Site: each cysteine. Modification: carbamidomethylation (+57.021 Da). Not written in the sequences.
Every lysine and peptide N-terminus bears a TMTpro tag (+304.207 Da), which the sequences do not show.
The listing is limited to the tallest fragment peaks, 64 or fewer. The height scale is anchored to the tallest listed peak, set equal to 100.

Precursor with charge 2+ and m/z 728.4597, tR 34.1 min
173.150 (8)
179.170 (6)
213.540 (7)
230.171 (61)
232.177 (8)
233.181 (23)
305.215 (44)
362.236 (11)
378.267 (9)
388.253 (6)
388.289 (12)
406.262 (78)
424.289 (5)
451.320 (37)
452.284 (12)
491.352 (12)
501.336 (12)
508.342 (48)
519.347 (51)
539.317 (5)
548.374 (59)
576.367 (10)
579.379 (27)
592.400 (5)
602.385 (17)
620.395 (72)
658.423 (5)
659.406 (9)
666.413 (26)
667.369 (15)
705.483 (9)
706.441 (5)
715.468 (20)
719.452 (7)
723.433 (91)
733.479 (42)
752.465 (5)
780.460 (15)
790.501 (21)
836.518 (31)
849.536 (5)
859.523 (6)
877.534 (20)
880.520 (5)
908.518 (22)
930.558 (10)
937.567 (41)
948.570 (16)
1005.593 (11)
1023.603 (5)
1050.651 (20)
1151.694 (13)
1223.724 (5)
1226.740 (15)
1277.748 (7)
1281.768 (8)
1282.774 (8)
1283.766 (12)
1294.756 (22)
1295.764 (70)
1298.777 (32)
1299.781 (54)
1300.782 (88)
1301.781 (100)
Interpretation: TLTIGSAGK (likely); TITIGSAGK (unlikely)
Measured neutral mass: 1454.905 Da
Fragment annotation (best match):
451.320,y1
508.342,y2
579.379,y3
666.413,y4
723.433,y5
836.518,y6
937.567,y7
1050.651,y8
406.262,b1
519.347,b2
620.395,b3
733.479,b4
790.501,b5
877.534,b6
948.570,b7
1005.593,b8
501.336,b2-18
602.385,b3-18
715.468,b4-18
859.523,b6-18
930.558,b7-18
378.267,a1
491.352,a2
592.400,a3
705.483,a4
849.536,a6
719.452,prec-18^2
305.215,cleaved tag

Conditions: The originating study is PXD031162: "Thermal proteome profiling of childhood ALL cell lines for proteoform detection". Biological source: Homo sapiens. Experimental condition: material: cells; health: childhood B cell precursor acute lymphoblastic leukemia; extract: soluble protein after heat treatment; fraction: 56. Digestion enzyme: trypsin. Instrument used: Q Exactive HF. Fragmentation used: HCD.